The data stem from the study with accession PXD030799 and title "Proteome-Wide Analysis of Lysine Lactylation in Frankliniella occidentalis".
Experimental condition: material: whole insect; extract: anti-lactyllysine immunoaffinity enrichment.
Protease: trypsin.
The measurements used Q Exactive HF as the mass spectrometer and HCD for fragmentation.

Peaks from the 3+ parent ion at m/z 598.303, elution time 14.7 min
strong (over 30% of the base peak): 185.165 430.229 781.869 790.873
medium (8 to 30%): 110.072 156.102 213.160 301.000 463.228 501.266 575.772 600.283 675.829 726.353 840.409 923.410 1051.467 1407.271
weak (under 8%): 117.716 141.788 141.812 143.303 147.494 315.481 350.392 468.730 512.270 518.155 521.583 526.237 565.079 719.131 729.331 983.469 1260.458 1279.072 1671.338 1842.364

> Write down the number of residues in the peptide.
Number of residues: 15.

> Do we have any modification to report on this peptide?
Yes, it has lactylation on K5.

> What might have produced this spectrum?
LVETK(+72.02)VQGHEHSSNR
Confidence: 90%

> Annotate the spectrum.
- Imm-H, 110.072
- a2, 185.165
- b2, 213.160
- y4, 463.228
- y9²⁺, 526.237
- y10²⁺, 575.772
- y5, 600.283
- y11²⁺, 675.829
- y12²⁺, 726.353
- y6, 729.331
- y13-H2O²⁺, 781.869
- y13²⁺, 790.873
- y14²⁺, 840.409
- y8, 923.410
- y9, 1051.467